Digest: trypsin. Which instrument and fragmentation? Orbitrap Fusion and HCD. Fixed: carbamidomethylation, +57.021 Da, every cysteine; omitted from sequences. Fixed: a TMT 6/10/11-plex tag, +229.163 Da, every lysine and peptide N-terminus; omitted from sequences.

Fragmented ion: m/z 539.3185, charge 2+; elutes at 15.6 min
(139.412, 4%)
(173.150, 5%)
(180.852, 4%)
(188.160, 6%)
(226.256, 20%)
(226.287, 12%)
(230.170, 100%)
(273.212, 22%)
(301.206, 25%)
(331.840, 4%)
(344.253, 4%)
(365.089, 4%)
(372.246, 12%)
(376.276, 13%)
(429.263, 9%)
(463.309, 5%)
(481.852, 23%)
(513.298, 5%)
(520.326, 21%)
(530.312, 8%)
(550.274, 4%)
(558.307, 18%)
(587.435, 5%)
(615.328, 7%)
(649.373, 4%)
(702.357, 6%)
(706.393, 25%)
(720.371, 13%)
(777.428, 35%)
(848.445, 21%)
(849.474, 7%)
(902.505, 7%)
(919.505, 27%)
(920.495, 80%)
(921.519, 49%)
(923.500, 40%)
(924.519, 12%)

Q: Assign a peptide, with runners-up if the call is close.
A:
1) AAGEGSK 0.99

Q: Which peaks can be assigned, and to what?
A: 376.276 y1, 463.309 y2, 520.326 y3, 649.373 y4, 706.393 y5, 777.428 y6, 301.206 b1, 372.246 b2, 429.263 b3, 558.307 b4, 615.328 b5, 702.357 b6, 273.212 a1, 344.253 a2, 530.312 precursor-H2O^2+, 230.170 whole tag